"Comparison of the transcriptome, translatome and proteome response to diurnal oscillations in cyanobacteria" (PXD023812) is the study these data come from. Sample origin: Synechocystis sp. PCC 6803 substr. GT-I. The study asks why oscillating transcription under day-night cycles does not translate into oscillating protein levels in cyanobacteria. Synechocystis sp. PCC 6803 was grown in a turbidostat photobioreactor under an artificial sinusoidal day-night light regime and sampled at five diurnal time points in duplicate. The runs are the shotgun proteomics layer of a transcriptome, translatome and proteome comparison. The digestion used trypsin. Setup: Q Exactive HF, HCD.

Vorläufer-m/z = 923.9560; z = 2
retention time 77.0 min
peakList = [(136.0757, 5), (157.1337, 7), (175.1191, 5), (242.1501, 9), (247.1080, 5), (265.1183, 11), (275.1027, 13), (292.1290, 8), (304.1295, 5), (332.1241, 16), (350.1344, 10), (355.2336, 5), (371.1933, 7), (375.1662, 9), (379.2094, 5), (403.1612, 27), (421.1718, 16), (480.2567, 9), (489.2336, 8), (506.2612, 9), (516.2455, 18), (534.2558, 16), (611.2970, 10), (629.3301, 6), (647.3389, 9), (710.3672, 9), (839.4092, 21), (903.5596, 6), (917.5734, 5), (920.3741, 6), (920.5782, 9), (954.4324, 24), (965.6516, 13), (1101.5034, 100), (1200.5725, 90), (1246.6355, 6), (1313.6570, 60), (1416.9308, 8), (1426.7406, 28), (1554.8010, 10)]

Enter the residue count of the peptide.
It contains 16 residues.

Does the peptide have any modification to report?
Nope.

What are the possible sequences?
EYGALLVFDEVMTGFR
Probability: 0.99
Runners-up: nothing close

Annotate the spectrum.
175.1191: y1 | 379.2094: y3 | 480.2567: y4 | 611.2970: y5 | 710.3672: y6 | 839.4092: y7 | 954.4324: y8 | 1101.5034: y9 | 1200.5725: y10 | 1313.6570: y11 | 1426.7406: y12 | 1554.8010: y14 | 350.1344: b3 | 421.1718: b4 | 534.2558: b5 | 647.3389: b6 | 275.1027: b2-H2O | 332.1241: b3-H2O | 403.1612: b4-H2O | 516.2455: b5-H2O | 629.3301: b6-H2O | 265.1183: a2 | 506.2612: a5 | 242.1501: GAL internal | 292.1290: YGA internal | 355.2336: GALL internal | 136.0757: imm. Y